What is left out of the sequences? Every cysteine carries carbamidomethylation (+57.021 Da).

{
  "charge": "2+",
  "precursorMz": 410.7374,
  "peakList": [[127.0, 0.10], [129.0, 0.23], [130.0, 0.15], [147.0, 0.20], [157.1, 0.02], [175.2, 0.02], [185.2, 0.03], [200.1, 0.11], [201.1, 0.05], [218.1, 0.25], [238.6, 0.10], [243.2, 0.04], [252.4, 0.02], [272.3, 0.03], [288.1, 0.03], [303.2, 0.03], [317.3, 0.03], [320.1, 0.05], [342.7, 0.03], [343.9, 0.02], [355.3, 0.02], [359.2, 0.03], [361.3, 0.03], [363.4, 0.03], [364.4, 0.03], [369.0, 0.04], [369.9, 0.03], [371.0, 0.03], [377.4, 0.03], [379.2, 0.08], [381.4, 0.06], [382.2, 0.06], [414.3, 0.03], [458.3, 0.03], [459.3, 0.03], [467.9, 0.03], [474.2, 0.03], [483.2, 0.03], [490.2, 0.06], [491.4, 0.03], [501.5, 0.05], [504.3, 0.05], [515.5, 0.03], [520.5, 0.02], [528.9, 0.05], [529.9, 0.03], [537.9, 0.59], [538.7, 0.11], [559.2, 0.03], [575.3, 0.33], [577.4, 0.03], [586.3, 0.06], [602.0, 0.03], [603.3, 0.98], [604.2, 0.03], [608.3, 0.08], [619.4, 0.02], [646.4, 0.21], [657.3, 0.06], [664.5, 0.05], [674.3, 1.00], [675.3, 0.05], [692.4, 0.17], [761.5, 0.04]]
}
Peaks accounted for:
- a1 or y1-H2O, 129.0
- y1, 147.0
- y2-H2O, 200.1
- y2, 218.1
- y3, 317.3
- b2, 320.1
- a3, 379.2
- y4, 414.3
- y5-H2O, 483.2
- b4, 504.3
- a5, 575.3
- b5-NH3, 586.3
- b5, 603.3
- b5 M+1, 604.2
- y6-H2O or a6, 646.4
- b6-NH3, 657.3
- b6, 674.3
- b6 M+1, 675.3
Likeliest peptide: RYSPVAK [very strong]
Modifications: none; Calculated monoisotopic mass: 819.4603 Da; Explained intensity: 59%; Backbone bonds with an ion: 5 of 6; Measured neutral mass: 819.460 Da

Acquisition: Organisms in this study: Mus musculus and Rattus norvegicus. Experimental condition: material: brain membrane fraction; treatment: affinity purification with anti-NRX1A; method: Orbitrap Elite, CID top10. Proteins were subjected to digestion with trypsin. Fragments were measured at unit resolution, so match them within 0.5 m/z.